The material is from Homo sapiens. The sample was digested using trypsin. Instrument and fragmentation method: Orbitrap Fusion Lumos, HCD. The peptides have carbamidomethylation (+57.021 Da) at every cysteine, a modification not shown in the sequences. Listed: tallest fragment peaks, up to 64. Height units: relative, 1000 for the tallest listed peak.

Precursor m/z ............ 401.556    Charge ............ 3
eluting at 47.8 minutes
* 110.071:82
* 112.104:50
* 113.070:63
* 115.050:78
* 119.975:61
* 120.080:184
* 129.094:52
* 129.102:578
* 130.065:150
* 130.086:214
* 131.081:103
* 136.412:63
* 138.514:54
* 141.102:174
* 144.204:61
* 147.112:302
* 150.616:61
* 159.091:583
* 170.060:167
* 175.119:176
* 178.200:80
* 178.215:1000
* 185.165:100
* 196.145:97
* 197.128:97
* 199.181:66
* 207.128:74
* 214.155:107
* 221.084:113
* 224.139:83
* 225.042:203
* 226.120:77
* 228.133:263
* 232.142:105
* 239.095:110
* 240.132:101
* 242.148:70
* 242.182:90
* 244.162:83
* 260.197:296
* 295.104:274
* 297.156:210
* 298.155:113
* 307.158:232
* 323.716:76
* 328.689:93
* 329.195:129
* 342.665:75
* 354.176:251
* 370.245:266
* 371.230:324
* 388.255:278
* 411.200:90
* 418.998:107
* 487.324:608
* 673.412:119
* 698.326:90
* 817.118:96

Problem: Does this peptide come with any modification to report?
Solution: Yes. Modification(s): a diglycine remnant of ubiquitin on K2.

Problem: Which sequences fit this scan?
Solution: EK[+114.0429]GTWVQLK
Confidence in the match: 99%

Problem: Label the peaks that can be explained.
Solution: 147.11 [y1] | 260.20 [y2] | 388.26 [y3] | 487.32 [y4] | 244.16 [y4^2+] | 129.10 [y1-H2O] | 130.09 [y1-NH3] | 370.25 [y3-H2O] | 371.23 [y3-NH3] | 328.69 [y5-NH3^2+] | 354.18 [b2-H2O] | 411.20 [b3-H2O] | 698.33 [b5-H2O] | 159.09 [imm W]

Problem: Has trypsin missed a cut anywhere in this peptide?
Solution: Zero missed sites.

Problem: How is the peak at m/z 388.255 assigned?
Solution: The signal at m/z 388.255 is annotated y3: the last 3 residues (QLK), charge 1+.

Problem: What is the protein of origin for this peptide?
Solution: Large ribosomal subunit protein eL21 (RPL21, P46778), residues 121 to 129.